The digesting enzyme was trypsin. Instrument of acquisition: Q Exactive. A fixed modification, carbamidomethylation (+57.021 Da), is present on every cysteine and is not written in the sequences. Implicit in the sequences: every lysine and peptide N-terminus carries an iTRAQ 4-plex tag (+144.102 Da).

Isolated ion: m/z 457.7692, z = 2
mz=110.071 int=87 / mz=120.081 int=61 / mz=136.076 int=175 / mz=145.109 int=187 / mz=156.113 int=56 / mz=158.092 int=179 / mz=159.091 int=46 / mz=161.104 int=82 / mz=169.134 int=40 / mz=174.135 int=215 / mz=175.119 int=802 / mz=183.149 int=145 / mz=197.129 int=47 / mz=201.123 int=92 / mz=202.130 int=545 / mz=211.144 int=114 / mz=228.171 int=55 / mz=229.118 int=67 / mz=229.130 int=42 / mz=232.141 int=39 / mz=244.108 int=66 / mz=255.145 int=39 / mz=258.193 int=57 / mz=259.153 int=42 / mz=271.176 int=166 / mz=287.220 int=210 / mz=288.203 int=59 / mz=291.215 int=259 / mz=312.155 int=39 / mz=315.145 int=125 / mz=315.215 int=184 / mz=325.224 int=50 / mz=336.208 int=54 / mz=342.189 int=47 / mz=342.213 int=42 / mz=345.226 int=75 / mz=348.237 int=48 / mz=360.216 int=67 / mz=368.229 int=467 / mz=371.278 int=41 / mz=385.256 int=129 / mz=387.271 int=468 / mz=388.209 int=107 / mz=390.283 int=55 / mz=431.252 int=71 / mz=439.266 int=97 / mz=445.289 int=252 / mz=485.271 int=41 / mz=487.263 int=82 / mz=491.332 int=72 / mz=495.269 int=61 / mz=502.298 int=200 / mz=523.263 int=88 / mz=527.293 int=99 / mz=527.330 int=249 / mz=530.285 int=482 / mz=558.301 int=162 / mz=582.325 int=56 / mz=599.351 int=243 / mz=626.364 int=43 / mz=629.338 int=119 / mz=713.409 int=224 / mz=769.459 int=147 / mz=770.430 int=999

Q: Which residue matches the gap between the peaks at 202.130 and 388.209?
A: Here the gap is 186.079, a match for tryptophan (W) with its residue mass of 186.079.

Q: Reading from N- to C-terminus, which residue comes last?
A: R = arginine.

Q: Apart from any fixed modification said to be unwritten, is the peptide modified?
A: No modifications to list.

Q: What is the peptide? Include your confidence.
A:
1. GWAAPIR (confidence 0.95)

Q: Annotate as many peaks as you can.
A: y1 (175.119) | y2 (288.203) | y3 (385.256) | y5 (527.330) | y6 (713.409) | b1 (202.130) | b2 (388.209) | b4 (530.285) | y1-NH3 (158.092) | y2-NH3 (271.176) | y3-NH3 (368.229) | y4-NH3 (439.266) | a1 (174.135) | a2 (360.216) | a3 (431.252) | internal-PI-CO (183.149) | internal-PI (211.144) | Imm-W (159.091) | tag ion (145.109)